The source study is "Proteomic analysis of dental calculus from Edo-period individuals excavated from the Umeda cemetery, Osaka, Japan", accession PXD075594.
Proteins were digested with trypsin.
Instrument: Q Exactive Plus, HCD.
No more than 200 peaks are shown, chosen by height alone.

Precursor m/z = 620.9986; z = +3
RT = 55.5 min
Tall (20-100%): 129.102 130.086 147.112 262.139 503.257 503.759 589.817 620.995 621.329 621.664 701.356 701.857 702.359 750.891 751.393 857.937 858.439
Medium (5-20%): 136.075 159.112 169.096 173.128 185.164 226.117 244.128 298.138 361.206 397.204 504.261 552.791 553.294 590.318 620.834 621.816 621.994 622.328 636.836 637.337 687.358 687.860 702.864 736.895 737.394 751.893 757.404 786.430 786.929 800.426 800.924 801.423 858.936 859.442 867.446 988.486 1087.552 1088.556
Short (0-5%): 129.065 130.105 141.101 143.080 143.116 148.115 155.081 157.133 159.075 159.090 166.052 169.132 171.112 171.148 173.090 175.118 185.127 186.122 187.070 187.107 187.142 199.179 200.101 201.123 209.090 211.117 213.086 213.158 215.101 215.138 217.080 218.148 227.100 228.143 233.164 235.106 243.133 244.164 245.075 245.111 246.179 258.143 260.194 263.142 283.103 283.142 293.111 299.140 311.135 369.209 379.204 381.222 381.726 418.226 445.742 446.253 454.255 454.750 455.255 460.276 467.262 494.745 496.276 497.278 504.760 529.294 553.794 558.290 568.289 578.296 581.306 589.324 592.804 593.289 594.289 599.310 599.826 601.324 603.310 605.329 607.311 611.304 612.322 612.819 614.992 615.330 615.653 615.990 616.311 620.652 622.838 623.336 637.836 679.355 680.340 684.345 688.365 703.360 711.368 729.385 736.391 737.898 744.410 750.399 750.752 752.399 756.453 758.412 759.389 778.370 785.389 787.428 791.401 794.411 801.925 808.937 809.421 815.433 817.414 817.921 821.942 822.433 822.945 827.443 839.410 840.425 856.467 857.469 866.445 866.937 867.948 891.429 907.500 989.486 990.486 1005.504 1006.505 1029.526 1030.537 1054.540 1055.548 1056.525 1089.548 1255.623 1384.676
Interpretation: ARYLTREDVPAEVVDK (0.99)
Modifications: none
Error: -0.1 ppm
Cleavages seen: 12 of 15
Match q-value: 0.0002
Neutral mass: 1859.974 Da
Residues the ladder does not order: A1-R2, Y3-L4, T5-R6
Annotation: y(1)-H2O = 129.102; y(1)-NH3 = 130.086; y(1)-H2O iso1 = 130.105; Y immonium = 136.075; PA-CO internal = 141.101; y(1) = 147.112; y(1) iso1 = 148.115; PA internal = 169.096; DV-CO internal = 187.107; LT-CO internal = 187.142; b(2)-NH3 = 211.117; DV internal = 215.101; LT internal = 215.138; ED-CO internal = 217.080; b(2) = 228.143; y(2)-H2O = 244.128; ED internal = 245.075; y(2)-NH3 = 245.111; y(2) = 262.139; y(2) iso1 = 263.142; PAE internal = 298.138; PAE internal iso1 = 299.140; y(3) = 361.206; y(7)^2 = 379.204; b(6)^2 = 381.222; b(6)^2 iso1 = 381.726; VPAE internal = 397.204; b(7)^2 = 445.742; y(4) = 460.276; b(8)-NH3^2 = 494.745; PAEVV internal = 496.276; PAEVV internal iso1 = 497.278; b(8)^2 = 503.257; b(8)^2 iso1 = 503.759; b(8)^2 iso2 = 504.261; b(8)^2 iso3 = 504.760; b(9)^2 = 552.791; b(9)^2 iso1 = 553.294; b(9)^2 iso2 = 553.794; y(5) = 589.324; b(10)-NH3^2 = 592.804; b(10)^2 = 601.324; PAEVVD internal = 611.304; p-H2O^3 = 614.992; p-H2O^3 iso1 = 615.330; p^3 = 620.995; p^3 iso1 = 621.329; p^3 iso2 = 621.664; p^3 iso3 = 621.994; b(11)^2 = 636.836; b(11)^2 iso1 = 637.337; b(11)^2 iso2 = 637.836; y(12)^2 = 679.355; b(12)^2 = 701.356; b(12)^2 iso1 = 701.857; b(12)^2 iso2 = 702.359; b(12)^2 iso3 = 702.864; b(6)-NH3 = 744.410; b(13)^2 = 750.891; b(13)^2 iso1 = 751.393; b(13)^2 iso2 = 751.893; b(13)^2 iso3 = 752.399; y(7) = 757.404; y(7) iso1 = 758.412; b(14)^2 = 800.426; b(14)^2 iso1 = 800.924; b(14)^2 iso2 = 801.423; b(14)^2 iso3 = 801.925; y(14)^2 = 817.414; y(14)^2 iso1 = 817.921; y(8) = 856.467; y(8) iso1 = 857.469; b(15)^2 = 857.937; b(15)^2 iso1 = 858.439; b(15)^2 iso2 = 858.936; b(15)^2 iso3 = 859.442; b(8)-NH3 = 988.486; b(8)-NH3 iso1 = 989.486; b(8)-NH3 iso2 = 990.486; b(8) = 1005.504; b(8) iso1 = 1006.505; b(9)-NH3 = 1087.552; b(9)-NH3 iso1 = 1088.556; b(11)-NH3 = 1255.623; b(12)-NH3 = 1384.676